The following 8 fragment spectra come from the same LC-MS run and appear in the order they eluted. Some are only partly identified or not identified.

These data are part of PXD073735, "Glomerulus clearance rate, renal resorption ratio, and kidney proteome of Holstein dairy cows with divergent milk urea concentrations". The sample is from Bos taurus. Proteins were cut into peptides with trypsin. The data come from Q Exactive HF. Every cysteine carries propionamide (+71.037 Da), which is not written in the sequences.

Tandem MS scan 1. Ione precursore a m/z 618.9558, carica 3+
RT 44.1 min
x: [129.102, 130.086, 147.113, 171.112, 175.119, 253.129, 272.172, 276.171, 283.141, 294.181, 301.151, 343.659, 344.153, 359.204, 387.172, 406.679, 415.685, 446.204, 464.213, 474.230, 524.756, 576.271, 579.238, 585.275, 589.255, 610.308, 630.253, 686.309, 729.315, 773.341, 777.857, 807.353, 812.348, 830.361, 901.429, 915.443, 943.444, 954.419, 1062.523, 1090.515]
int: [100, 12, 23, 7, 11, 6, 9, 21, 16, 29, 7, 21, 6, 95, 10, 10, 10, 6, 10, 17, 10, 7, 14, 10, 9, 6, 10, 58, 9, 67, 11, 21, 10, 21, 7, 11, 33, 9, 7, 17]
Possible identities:
1. [+27.9949]-SGKYDLDFKSPDDPSR [probable, 85%]
2. something else [outside chance, 15%]
Cleavages seen: 11 of 15 | Measured neutral mass: 1853.846 Da | Order not fixed by the main ion series: S1-K3, L6-D7, P14-S15
Matched peaks: 359.204 -> y3, 773.341 -> y7, 686.309 -> y6, 807.353 -> b7, 276.171 -> internal FK, 343.659 -> y6++, 474.230 -> y4, 283.141 -> b3-H2O, 579.238 -> b5, 777.857 -> y13++, 175.119 -> y1, 464.213 -> b4, 524.756 -> y9++, 585.275 -> b10++, 387.172 -> y7++, 589.255 -> y5, 954.419 -> b8, 901.429 -> y8, 576.271 -> b10-H2O++, 301.151 -> b3, 446.204 -> b4-H2O

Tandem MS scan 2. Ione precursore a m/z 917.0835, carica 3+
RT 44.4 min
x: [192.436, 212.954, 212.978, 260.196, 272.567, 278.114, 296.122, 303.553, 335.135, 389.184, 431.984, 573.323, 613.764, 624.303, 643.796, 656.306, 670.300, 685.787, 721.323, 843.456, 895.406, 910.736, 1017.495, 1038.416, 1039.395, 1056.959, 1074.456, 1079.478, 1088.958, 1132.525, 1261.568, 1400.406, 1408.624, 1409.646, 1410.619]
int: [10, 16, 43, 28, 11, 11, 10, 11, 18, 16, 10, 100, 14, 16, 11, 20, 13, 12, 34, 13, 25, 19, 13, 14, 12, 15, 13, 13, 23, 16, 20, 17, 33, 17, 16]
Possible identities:
1. YRDSAQKDDM[+15.9949]IFEDCGNVPSELK picked at isotope +2 [secure, 99%]
Cleavages seen: 11 of 22 | Measured neutral mass: 2748.229 Da (M+2 peak) | Order not fixed by the main ion series: Y1-Q6, K7-D9, G16-N17, P19-E21, L22-K23
Matched peaks: 573.323 -> y5, 721.323 -> b6, 1408.624 -> y12, 260.196 -> y2, 1261.568 -> y11, 910.736 -> prec-NH3+++, 1132.525 -> y10, 1038.416 -> b17++, 613.764 -> b10++, 1017.495 -> y9, 843.456 -> y8, 670.300 -> b11++, 1079.478 -> b9

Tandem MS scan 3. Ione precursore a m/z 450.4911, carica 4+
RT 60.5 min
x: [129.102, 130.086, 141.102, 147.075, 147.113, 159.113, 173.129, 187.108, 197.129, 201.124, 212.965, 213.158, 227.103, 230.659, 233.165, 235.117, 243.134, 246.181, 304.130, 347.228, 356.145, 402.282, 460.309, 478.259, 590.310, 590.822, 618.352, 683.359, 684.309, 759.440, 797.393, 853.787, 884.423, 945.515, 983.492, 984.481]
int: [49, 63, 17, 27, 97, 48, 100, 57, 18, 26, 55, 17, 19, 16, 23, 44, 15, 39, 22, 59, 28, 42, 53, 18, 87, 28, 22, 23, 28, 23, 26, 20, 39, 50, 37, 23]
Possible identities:
1. VSLDVNHFAPEELTVK picked at isotope +1 [probable, 90%]
Cleavages seen: 6 of 15 | Measured neutral mass: 1797.935 Da (M+1 peak) | Order not fixed by the main ion series: V1-S2, L3-A9, P10-E12
Matched peaks: 147.113 -> y1, 130.086 -> y1-NH3, 347.228 -> y3, 187.108 -> b2, 460.309 -> y4, 129.102 -> y1-H2O, 159.113 -> a2, 246.181 -> y2, 983.492 -> b9, 356.145 -> internal PEE, 683.359 -> y12-H2O++, 230.659 -> y4++

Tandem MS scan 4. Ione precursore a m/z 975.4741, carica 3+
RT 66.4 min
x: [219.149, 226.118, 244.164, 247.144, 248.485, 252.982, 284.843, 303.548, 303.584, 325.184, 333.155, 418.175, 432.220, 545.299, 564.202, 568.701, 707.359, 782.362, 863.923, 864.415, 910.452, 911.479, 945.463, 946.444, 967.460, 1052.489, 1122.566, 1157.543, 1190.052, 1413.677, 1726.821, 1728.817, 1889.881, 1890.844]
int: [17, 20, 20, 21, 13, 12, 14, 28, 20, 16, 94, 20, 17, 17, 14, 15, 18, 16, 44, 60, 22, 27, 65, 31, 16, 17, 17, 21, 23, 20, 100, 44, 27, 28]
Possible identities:
1. GQFVLAGM[+15.9949]NVYPSEFENIKEEYSVR picked at isotope +2 [uncertain, 55%]
2. GQFVLAGM[+15.9949]N[+0.9840]VYPSEFENIKEEYSVR picked at isotope +1 [outside chance, 35%]
Measured neutral mass: 2923.400 Da (M+2 peak)
Matched peaks (first sequence): 1726.821 -> y14, 333.155 -> b3, 945.463 -> y15++, 863.923 -> y14++, 1889.881 -> y15, 910.452 -> y7, 247.144 -> internal FV, 418.175 -> internal GM[+15.9949]NV, 1413.677 -> y11, 707.359 -> y11++, 219.149 -> internal FV-CO, 545.299 -> b5, 432.220 -> b4, 782.362 -> y6

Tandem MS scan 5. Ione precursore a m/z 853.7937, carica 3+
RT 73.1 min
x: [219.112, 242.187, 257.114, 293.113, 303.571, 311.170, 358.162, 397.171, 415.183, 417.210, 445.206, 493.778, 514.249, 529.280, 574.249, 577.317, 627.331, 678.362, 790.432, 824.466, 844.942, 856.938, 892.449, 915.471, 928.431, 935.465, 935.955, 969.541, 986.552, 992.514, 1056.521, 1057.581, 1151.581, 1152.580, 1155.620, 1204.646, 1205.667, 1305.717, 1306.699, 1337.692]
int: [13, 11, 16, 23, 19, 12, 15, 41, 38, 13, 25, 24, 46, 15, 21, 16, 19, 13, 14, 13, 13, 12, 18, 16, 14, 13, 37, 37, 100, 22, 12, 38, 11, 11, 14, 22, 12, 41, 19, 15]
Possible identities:
1. [+27.9949]-VETGVLKPGM[+15.9949]VVTFAPVNVTTEVK [favoured, 75%]
2. [+27.9949]-VETGVLKP[+15.9949]GMVVTFAPVNVTTEVK [outside chance, 10%]
Measured neutral mass: 2558.359 Da
Matched peaks (first sequence): 986.552 -> y9, 514.249 -> b5, 1305.717 -> y12, 397.171 -> b4-H2O, 1057.581 -> y10, 415.183 -> b4, 969.541 -> y9-NH3, 493.778 -> y9++, 1204.646 -> y11, 627.331 -> b6, 577.317 -> y5, 257.114 -> b2, 1337.692 -> b13-H2O, 358.162 -> b3, 1155.620 -> b11, 790.432 -> y7, 678.362 -> b13++, 219.112 -> internal FA, 417.210 -> internal TFAP, 1056.521 -> b10, 311.170 -> internal PVN, 242.187 -> internal LK

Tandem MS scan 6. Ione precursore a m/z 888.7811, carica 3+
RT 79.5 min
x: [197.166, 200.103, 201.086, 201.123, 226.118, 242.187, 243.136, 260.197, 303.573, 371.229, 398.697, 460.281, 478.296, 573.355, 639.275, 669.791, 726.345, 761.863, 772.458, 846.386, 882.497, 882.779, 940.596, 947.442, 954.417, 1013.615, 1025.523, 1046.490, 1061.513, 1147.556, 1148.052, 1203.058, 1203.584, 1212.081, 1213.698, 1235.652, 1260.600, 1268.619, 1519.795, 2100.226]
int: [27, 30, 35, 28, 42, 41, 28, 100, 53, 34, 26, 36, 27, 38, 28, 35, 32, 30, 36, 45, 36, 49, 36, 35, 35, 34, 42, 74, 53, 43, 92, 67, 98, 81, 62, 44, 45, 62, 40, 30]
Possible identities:
1. KLEGDSTDLNDQIAELQAQIAELK with a sodium ion in place of a proton (+21.982 Da); the site is not settled [probable, 90%]
Measured neutral mass: 2663.321 Da
Matched peaks: 260.197 -> y2, 1203.584 -> y22-NH3++, 1148.052 -> y21++ isotope, 1212.081 -> y22++, 1046.490 -> b19++, 1203.058 -> b22++, 1268.619 -> y23++, 1213.698 -> y11, 882.779 -> prec-H2O+++, 846.386 -> b8, 1147.556 -> y21++, 242.187 -> b2, 573.355 -> y5, 460.281 -> y4, 772.458 -> y7, 882.497 -> y8-H2O, 669.791 -> b12++, 201.086 -> internal AE, 1013.615 -> y9, 371.229 -> b3, 726.345 -> b13++, 761.863 -> b14++, 200.103 -> internal QA, 243.136 -> internal LE

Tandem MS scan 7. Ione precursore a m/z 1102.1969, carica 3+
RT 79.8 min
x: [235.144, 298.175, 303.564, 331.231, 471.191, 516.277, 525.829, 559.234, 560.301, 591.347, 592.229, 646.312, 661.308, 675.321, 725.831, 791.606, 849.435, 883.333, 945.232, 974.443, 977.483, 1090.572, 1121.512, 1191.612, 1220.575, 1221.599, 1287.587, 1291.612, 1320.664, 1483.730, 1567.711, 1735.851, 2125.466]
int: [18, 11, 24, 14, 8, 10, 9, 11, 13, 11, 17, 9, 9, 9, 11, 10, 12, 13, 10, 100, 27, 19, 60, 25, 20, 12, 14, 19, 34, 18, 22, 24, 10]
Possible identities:
1. YVGGSNDKGLGMGMTVPISFAVFPSDDGDLQK picked at isotope +2 [uncertain, 60%]
2. something else [uncertain, 40%]
Measured neutral mass: 3303.569 Da (M+2 peak)
Matched peaks: 974.443 -> y9, 1121.512 -> y10, 1735.851 -> y16, 1567.711 -> b16, 1220.575 -> y11, 1291.612 -> y12, 235.144 -> a2, 560.301 -> y5, 298.175 -> internal TVP, 725.831 -> b15-H2O++, 516.277 -> internal PISFA, 675.321 -> y6, 646.312 -> y12++

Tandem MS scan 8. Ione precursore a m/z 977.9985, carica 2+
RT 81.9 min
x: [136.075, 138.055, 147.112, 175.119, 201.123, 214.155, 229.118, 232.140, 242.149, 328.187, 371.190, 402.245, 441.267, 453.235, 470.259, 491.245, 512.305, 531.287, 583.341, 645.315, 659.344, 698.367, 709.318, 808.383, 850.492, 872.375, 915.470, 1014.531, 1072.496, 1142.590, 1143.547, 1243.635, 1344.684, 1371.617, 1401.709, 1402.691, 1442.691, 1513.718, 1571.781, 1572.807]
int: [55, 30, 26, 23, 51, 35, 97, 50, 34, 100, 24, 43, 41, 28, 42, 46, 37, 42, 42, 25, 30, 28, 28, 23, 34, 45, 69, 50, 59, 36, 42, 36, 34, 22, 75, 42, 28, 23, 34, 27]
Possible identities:
1. DLVLAADLASLYAM[+15.9949]TQDK picked at isotope +1 [secure, 99%]
Cleavages seen: 12 of 17 | Measured neutral mass: 1953.982 Da (M+1 peak) | Order not fixed by the main ion series: D1-L2, S10-L11, A13-M14, T15-D17
Matched peaks: 328.187 -> b3, 229.118 -> b2, 1072.496 -> y9, 136.075 -> Y immonium, 201.123 -> a2, 491.245 -> y4, 872.375 -> y7, 1143.547 -> y10, 583.341 -> b6, 441.267 -> b4, 512.305 -> b5, 709.318 -> y6, 1442.691 -> y13, 698.367 -> b7, 147.112 -> y1, 645.315 -> y6-CH4SO, 371.190 -> internal LAAD, 808.383 -> y7-CH4SO, 1513.718 -> y14